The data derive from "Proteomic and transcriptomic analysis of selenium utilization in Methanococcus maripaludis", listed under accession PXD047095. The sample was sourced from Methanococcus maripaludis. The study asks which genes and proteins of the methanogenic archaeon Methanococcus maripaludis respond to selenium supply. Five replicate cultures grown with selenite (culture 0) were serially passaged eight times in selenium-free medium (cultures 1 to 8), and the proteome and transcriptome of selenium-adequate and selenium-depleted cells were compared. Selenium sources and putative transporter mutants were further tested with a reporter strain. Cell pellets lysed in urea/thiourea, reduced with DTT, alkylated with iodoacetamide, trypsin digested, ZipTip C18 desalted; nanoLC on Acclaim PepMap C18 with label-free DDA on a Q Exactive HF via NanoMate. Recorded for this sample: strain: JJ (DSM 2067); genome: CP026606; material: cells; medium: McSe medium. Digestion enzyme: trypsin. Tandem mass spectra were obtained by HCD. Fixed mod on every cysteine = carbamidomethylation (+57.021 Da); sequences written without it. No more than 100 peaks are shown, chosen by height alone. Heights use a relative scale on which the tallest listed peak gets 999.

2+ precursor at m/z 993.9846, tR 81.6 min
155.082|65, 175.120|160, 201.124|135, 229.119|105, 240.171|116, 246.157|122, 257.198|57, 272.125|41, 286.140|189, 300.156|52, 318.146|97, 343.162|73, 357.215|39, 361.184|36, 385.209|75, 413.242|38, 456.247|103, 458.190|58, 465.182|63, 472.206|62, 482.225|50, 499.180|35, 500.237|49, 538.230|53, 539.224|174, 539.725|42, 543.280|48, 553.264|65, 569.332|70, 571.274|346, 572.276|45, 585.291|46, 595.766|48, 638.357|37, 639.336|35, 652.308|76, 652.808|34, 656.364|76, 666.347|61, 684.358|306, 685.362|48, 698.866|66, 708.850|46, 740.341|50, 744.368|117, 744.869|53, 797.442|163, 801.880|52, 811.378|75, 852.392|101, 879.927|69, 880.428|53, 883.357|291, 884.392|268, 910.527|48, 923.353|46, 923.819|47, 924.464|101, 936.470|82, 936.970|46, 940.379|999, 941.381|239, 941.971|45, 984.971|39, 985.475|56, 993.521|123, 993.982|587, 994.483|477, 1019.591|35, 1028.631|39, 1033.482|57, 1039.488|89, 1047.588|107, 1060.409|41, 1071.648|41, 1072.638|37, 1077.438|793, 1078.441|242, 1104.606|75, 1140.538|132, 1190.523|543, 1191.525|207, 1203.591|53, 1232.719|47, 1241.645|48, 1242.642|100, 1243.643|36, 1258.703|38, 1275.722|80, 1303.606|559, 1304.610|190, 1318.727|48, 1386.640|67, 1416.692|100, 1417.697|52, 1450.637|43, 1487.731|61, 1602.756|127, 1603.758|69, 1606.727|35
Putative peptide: DIGVDAIILHGPSGCCFR (confidence 99%)
Precursor mass error: +4.8 ppm
Intensity explained: 76%
Backbone bonds with an ion: 13 of 17
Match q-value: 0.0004
Residues the ladder does not order: P12-C15, C16-F17
Assignments: 155.082 -> int GP; 175.120 -> y1; 201.124 -> a2; 229.119 -> b2; 272.125 -> int GVD; 286.140 -> b3; 300.156 -> int DAI; 343.162 -> int GVDA; 357.215 -> a4; 385.209 -> b4; 413.242 -> int DAII; 482.225 -> y3; 500.237 -> b5; 539.224 -> y9^2; 539.725 -> y9^2 iso1; 543.280 -> a6; 553.264 -> b6-18; 571.274 -> b6; 572.276 -> b6 iso1; 595.766 -> y10^2; 652.308 -> y11^2; 652.808 -> y11^2 iso1; 656.364 -> a7; 666.347 -> b7-18; 684.358 -> b7; 685.362 -> b7 iso1; 708.850 -> y12^2; 744.368 -> y13^2; 744.869 -> y13^2 iso1; 797.442 -> b8; 801.880 -> y14^2; 879.927 -> y16^2; 880.428 -> y16^2 iso1; 883.357 -> y7; 910.527 -> b9; 923.353 -> y8-17; 936.470 -> y17^2; 936.970 -> y17^2 iso1; 940.379 -> y8; 941.381 -> y8 iso1; 984.971 -> parent-18^2; 985.475 -> parent-17^2; 993.982 -> parent^2; 994.483 -> parent^2 iso1; 1019.591 -> a10; 1047.588 -> b10; 1060.409 -> y9-17; 1077.438 -> y9; 1078.441 -> y9 iso1; 1104.606 -> b11; 1190.523 -> y10; 1191.525 -> y10 iso1; 1303.606 -> y11; 1304.610 -> y11 iso1; 1416.692 -> y12; 1417.697 -> y12 iso1; 1487.731 -> y13; 1602.756 -> y14; 1603.758 -> y14 iso1
Likely also present: GYPGYM(+15.99)YTDLACLYER, charge 2, m/z 994.44; its peaks: 318.146 -> b3; 538.230 -> b5; 740.341 -> y5; 811.378 -> y6; 924.464 -> y7; 1039.488 -> y8; 1140.538 -> y9; 1450.637 -> y11